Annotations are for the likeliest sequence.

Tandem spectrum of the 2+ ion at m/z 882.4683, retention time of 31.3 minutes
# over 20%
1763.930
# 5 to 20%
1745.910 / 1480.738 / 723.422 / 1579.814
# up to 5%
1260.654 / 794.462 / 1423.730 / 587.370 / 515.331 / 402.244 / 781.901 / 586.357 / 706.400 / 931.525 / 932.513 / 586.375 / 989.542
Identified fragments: {"402.24": "y3", "515.33": "y4", "586.38": "y5", "706.40": "y6-NH3", "723.42": "y6", "781.90": "y15-NH3++", "794.46": "y7", "931.53": "y8", "1260.65": "y12", "1423.73": "y13", "1480.74": "y14", "1579.81": "y15", "1763.93": "parent"}
Likeliest peptide: AIVGYGSQGHAHALNLR (99%)
Elemental formula: C77H122N26O22
Mass error: -0.4 ppm
Bond coverage: 10 of 16
Source protein: Ketol-acid reductoisomerase (NADP(+)) (ilvC, B8GXW2)
Residues: 20-36
Taxon: Caulobacter vibrioides
Specificity: one end was not made by the enzyme

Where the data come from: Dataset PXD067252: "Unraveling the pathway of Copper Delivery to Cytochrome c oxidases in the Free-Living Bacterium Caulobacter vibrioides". Source species: Caulobacter vibrioides NA1000. The sample: strain: NA1000; material: whole cells. Enzyme used for proteolysis: trypsin. Instrument for these spectra: timsTOF Pro.